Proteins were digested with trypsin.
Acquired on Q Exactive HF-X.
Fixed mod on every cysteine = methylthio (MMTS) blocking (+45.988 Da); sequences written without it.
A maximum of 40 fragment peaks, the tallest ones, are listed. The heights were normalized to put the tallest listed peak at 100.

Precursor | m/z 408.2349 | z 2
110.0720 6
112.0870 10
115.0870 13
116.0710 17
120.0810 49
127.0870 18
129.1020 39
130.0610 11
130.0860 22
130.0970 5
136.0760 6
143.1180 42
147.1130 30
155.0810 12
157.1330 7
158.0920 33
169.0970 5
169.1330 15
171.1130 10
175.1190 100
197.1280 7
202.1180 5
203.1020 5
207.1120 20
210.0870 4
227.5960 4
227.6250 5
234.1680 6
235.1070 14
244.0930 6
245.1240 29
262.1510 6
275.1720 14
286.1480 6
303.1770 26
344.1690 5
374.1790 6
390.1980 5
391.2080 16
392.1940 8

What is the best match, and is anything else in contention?
AVAALDGAK (confident)

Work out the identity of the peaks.
143.1180 (a2), 129.1020 (y1-H2O), 147.1130 (y1), 130.0860 (y1-NH3), 275.1720 (y3), 171.1130 (b2), 390.1980 (y4)

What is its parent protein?
Cystathionine gamma-lyase (CTH, P32929), residues 74 to 82.